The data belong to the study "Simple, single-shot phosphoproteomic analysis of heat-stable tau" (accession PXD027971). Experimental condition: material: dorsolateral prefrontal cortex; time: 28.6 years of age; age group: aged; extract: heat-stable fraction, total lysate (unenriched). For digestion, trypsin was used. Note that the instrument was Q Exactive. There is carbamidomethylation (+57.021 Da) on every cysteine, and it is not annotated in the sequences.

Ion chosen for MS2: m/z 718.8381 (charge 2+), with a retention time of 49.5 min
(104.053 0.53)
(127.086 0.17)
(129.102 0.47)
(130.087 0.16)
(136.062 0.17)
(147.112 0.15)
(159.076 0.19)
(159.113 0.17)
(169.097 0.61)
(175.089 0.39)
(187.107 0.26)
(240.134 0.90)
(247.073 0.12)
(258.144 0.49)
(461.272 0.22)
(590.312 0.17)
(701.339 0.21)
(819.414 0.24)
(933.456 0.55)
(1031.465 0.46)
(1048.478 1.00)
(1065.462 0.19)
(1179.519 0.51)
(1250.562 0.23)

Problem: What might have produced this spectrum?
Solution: VSAMDNTQENSLK (high, 99%)

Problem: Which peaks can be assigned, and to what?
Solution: Imm-M at 104.053; y1-H2O+ at 129.102; y1-NH3+ at 130.087; y1+ at 147.112; int SA at 159.076; a2+ at 159.113; b2-H2O+ at 169.097; b2+ at 187.107; b3-H2O+ at 240.134; int MD at 247.073; b3+ at 258.144; y4+ at 461.272; y5+ at 590.312; y6-NH3+ at 701.339; y7+ at 819.414; y8+ at 933.456; y9-NH3+ at 1031.465; y9+ at 1048.478; y10+ at 1179.519; y11+ at 1250.562